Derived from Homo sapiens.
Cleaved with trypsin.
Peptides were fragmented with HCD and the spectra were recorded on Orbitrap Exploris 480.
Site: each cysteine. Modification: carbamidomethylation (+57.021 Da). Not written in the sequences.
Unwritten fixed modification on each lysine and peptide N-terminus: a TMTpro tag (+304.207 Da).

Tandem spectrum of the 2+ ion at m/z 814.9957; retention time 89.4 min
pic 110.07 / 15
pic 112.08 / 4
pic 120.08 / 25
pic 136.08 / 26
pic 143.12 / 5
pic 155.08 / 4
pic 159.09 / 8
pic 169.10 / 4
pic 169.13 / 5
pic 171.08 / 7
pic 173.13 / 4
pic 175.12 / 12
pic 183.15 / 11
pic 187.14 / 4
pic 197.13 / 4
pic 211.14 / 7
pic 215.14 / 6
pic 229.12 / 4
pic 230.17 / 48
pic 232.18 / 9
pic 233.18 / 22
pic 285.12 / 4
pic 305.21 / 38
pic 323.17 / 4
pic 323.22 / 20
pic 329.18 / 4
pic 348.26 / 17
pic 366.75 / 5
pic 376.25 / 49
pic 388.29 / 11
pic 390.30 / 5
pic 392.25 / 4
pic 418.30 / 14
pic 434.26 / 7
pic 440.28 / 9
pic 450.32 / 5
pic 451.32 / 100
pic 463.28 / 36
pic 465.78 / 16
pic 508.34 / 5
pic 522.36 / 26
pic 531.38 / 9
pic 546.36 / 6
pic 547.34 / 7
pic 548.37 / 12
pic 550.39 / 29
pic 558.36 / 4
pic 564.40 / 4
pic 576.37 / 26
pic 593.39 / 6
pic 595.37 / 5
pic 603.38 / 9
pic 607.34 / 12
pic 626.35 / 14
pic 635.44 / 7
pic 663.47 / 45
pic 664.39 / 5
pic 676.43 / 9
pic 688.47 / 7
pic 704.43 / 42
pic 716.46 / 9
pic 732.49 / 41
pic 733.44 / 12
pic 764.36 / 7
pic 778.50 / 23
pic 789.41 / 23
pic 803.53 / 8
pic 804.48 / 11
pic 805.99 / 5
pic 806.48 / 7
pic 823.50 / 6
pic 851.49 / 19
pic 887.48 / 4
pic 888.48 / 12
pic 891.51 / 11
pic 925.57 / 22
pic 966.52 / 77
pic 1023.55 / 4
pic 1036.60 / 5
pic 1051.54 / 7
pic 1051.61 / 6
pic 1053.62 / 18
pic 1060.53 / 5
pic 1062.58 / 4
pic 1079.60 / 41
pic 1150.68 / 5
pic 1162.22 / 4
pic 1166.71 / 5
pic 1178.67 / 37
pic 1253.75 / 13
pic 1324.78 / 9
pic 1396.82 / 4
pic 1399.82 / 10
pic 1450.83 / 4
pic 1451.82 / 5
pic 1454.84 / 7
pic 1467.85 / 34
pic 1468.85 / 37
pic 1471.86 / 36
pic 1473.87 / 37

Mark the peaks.
| m/z | ion |
|---|---|
| 120.08 | F immonium |
| 229.12 | internal DL |
| 305.21 | whole tag |
| 329.18 | internal SLQ |
| 348.26 | a1 |
| 376.25 | b1 |
| 451.32 | y1 |
| 463.28 | b2 |
| 548.37 | a3 |
| 550.39 | y2 |
| 558.36 | b3-H2O |
| 576.37 | b3 |
| 663.47 | y3 |
| 676.43 | a4 |
| 704.43 | b4 |
| 778.50 | y4 |
| 805.99 | p-H2O++ |
| 806.48 | p-NH3++ |
| 823.50 | a5 |
| 851.49 | b5 |
| 925.57 | y5 |
| 966.52 | b6 |
| 1036.60 | y6-NH3 |
| 1051.61 | a7 |
| 1053.62 | y6 |
| 1062.58 | b7-NH3 |
| 1079.60 | b7 |
| 1150.68 | a8 |
| 1166.71 | y7 |
| 1178.67 | b8 |

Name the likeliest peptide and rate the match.
ASLQFDLVK
Chance of being right: 0.99

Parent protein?
Complement C1q tumor necrosis factor-related protein 5 (C1QTNF5, Q9BXJ0), residues 162 to 170.